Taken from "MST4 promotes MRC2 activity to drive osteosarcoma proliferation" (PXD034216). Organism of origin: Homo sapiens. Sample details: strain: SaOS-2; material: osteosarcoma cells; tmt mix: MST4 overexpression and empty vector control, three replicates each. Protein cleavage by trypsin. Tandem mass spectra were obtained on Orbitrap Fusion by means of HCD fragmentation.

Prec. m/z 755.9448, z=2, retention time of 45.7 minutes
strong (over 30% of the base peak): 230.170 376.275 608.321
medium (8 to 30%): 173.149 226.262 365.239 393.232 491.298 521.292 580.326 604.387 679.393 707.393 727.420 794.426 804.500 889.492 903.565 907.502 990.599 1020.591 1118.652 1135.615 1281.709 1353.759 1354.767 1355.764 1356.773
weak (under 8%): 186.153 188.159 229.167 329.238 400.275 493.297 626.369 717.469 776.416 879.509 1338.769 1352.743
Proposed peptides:
#1 (+229.16)-YQSVSLLDK(+229.16) - 0.99
PTMs: a TMT 6/10/11-plex tag on the N-terminus and a TMT 6/10/11-plex tag on K9 | Elemental formula: C63[13C]8H117N13[15N]2O20 | Calculated monoisotopic mass: 1509.8808 Da | Cleavages seen: 8 of 8 | From protein: Leucyl-cystinyl aminopeptidase (LNPEP, Q9UIQ6) | Protein positions: 668-676 | Observed mass: 1509.875 Da
Explained peaks:
mz,ion
230.17,intact tag
376.28,y1
608.32,b3
804.50,y5
794.43,b5
393.23,b1
1135.62,b8
521.29,b2
491.30,y2
707.39,b4
365.24,a1
907.50,b6
604.39,y3
889.49,b6-H2O
679.39,a4
903.57,y6
990.60,y7
1020.59,b7
1118.65,y8
580.33,a3
717.47,y4
776.42,b5-H2O
493.30,a2
879.51,a6